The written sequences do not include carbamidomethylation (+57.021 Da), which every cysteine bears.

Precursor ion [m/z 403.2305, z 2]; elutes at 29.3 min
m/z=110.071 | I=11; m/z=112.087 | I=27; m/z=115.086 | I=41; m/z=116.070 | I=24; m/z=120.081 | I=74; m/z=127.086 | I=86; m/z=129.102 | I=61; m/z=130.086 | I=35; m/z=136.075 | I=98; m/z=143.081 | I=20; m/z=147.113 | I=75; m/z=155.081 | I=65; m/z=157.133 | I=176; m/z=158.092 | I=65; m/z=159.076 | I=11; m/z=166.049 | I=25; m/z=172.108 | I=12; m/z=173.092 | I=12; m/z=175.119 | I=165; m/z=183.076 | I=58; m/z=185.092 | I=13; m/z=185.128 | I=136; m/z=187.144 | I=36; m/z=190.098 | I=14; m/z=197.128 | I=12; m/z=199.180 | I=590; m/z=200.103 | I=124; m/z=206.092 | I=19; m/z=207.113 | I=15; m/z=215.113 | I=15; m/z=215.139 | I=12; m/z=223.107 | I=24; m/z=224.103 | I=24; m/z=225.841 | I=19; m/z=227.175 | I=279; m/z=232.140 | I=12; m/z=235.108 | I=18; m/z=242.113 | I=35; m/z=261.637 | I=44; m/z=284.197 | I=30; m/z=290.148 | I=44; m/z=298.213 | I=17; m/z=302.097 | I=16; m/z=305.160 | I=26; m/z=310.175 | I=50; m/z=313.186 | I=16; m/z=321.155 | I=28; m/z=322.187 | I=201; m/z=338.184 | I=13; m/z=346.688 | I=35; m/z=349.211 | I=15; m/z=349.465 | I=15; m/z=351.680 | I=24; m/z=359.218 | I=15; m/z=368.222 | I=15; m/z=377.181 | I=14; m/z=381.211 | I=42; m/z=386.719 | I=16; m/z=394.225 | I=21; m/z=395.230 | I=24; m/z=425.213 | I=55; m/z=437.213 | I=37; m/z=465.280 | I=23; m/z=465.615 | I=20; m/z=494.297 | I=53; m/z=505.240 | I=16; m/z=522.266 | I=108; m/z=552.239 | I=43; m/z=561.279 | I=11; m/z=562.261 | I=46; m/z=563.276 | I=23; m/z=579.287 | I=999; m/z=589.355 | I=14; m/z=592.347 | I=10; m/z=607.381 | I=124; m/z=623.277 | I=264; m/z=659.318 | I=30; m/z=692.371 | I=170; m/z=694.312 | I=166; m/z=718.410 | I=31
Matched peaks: 175.12 y(1)+ | 338.18 y(2)+ | 425.21 y(3)+ | 522.27 y(4)+ | 261.64 y(4)++ | 579.29 y(5)+ | 290.15 y(5)++ | 692.37 y(6)+ | 346.69 y(6)++ | 227.18 b(2)+ | 284.20 b(3)+ | 158.09 y(1)-NH3+ | 321.16 y(2)-NH3+ | 505.24 y(4)-NH3+ | 561.28 y(5)-H2O+ | 562.26 y(5)-NH3+ | 199.18 a(2)+ | 394.23 precursor-H2O++ | 127.09 internal GP-CO | 155.08 internal GP | 185.09 internal PS | 224.10 internal GPS-H2O | 242.11 internal GPS | 112.09 immonium R-NH3 | 136.08 immonium Y
Candidates:
1) LLGPSYR	99%
PTMs: none
Matched intensity: 56%
Backbone bonds with an ion: 6 of 6
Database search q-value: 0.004
Protein's organism: Homo sapiens
Order taken from the database: none

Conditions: Source organism: Homo sapiens. Sample conditions: strain: Expi293F; material: purified recombinant PBAF complex bound to acetylated nucleosome; treatment: DSS cross-linking with ADP-BeF3. Digested with trypsin. Recorded with HCD fragmentation (instrument: Q Exactive).